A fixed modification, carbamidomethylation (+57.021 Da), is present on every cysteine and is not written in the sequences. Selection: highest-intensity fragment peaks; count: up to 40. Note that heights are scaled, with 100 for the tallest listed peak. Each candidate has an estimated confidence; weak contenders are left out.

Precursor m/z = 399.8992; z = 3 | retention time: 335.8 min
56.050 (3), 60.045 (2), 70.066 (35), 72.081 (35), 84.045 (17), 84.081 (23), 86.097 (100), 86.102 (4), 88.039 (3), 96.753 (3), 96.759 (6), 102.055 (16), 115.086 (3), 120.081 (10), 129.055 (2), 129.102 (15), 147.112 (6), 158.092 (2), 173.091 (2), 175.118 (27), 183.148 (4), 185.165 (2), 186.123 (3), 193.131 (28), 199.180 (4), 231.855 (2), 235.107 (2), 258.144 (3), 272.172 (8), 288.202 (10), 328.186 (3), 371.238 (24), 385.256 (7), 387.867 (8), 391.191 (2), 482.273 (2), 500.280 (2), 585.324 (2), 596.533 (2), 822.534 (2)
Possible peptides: {"KEVEVIEPVR": "99%"}
Chemical formula: C53H92N14O17 | Calculated monoisotopic mass: 1196.6765 Da | Mass error: -0.6 ppm | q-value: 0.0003 | Source protein: Major vault protein (TRIADDRAFT_64160, B3S4E2) | Measured neutral mass: 1196.676 Da
Ions assigned:
immonium P: 70.066
immonium V: 72.081
immonium E-H2O: 84.045
immonium K-NH3: 84.081
immonium L/I: 86.097
immonium E: 102.055
y1-NH3: 158.092
y1: 175.118
y3++: 186.123
b2: 258.144
internal VEV: 328.186
y3: 371.238
y4-H2O: 482.273
y4: 500.280
b5: 585.324

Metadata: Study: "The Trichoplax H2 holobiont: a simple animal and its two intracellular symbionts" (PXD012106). The sample analysed here came from Trichoplax sp. H2. Conditions of this sample: material: whole animals. Digest: trypsin. Instrument: Q Exactive; fragmentation: HCD.